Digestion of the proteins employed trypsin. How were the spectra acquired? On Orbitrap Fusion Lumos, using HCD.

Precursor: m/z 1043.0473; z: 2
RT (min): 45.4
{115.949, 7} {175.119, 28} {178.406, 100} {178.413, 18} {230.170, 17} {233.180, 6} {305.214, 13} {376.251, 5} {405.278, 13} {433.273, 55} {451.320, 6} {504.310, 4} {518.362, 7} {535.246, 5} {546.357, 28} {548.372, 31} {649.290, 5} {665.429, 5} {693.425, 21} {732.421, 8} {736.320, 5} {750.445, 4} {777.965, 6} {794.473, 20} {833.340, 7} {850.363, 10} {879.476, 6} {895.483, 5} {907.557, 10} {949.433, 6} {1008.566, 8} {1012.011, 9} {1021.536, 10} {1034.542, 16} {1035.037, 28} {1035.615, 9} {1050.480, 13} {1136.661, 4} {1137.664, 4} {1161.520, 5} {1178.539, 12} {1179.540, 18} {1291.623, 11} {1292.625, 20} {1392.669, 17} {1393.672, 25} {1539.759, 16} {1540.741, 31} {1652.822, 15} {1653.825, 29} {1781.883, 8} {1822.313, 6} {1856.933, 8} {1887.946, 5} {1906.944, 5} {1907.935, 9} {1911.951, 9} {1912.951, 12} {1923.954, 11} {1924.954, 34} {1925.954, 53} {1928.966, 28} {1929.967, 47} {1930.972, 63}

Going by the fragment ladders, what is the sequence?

The neutral mass is 2084.080 Da for the 2+ precursor at m/z 1043.0473.

Here is the y series, read from the C-terminus and starting from water plus a proton (19.018):
y1 175.119: +156.101 = R
y 535.246: +360.127 = a gap, not read here
y 649.290: +114.044 = N
y 736.320: +87.030 = S
y 850.363: +114.043 = N
y 949.433: +99.070 = V
y 1050.480: +101.047 = T
y 1178.539: +128.059 = Q
y 1291.623: +113.084 = L/I
y 1392.669: +101.046 = T
y 1652.822: +260.153 = a gap that may be F + L/I (this step gives no order)
Beyond the last y ion, up to the whole peptide (MH+): 432.27 = Q with the terminal +304.21

b ions: N-terminus first, starting mass one proton (1.007):
b1 433.273: +432.266 = Q with the terminal +304.21
b2 546.357: +113.084 = L/I
b3 693.425: +147.068 = F
b4 794.473: +101.048 = T
b5 907.557: +113.084 = L/I
b6 1035.615: +128.058 = Q
b7 1136.661: +101.046 = T

Reading, N- to C-terminus: [TMTpro]-QLFTLQTVNSN{360.127}R (unresolved stretches are given as masses). Read L as L or I.

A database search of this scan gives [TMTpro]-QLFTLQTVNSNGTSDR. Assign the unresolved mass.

360.127 = GTSD (calculated 360.128)
Its calculated mass is 2084.082 Da, and the precursor gives 2084.080.

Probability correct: 99%
Peaks accounted for: 175.119: y1, 305.214: whole tag, 405.278: a1, 433.273: b1, 518.362: a2, 535.246: y5, 546.357: b2, 649.290: y6, 665.429: a3, 693.425: b3, 736.320: y7, 794.473: b4, 833.340: y8-NH3, 850.363: y8, 907.557: b5, 949.433: y9, 1034.542: precursor-NH3^2, 1035.037: precursor-NH3^2+i, 1035.615: b6, 1050.480: y10, 1136.661: b7, 1137.664: b7+i, 1161.520: y11-NH3, 1178.539: y11, 1291.623: y12, 1392.669: y13, 1393.672: y13+i, 1652.822: y15, 1653.825: y15+i